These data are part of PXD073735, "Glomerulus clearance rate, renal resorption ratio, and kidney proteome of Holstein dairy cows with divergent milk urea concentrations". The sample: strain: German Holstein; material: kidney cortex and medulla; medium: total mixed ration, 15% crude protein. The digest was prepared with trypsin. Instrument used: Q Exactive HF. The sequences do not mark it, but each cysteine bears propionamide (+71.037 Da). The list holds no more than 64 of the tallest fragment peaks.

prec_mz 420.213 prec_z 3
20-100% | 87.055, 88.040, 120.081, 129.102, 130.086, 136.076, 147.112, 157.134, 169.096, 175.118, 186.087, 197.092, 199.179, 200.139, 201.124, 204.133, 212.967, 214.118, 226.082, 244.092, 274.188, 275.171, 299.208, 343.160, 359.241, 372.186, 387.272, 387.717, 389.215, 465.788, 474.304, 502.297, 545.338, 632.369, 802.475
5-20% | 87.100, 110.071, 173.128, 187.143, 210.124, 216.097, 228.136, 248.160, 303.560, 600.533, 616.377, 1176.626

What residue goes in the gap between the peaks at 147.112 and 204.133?
It works out to 57.021, which fits glycine (G) (residue mass 57.021).

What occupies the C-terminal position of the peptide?
K (lysine).

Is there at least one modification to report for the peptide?
None to report.

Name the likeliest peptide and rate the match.
* NEVDADLINAGK, probability 99%

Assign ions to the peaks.
87.06	a1
88.04	immonium D
129.10	y1-H2O
130.09	y1-NH3
147.11	y1
204.13	y2
216.10	a2
226.08	b2-H2O
244.09	b2
275.17	y3
343.16	b3
372.19	y4-NH3
389.22	y4
502.30	y5

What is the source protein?
Succinyl-CoA:3-ketoacid-coenzyme A transferase (OXCT1, A0A3Q1LIX4), residues 357 to 368.

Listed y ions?
y1, y2, y3, y4 and y5.

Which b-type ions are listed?
b2 and b3.

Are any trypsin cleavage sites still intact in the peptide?
No missed sites.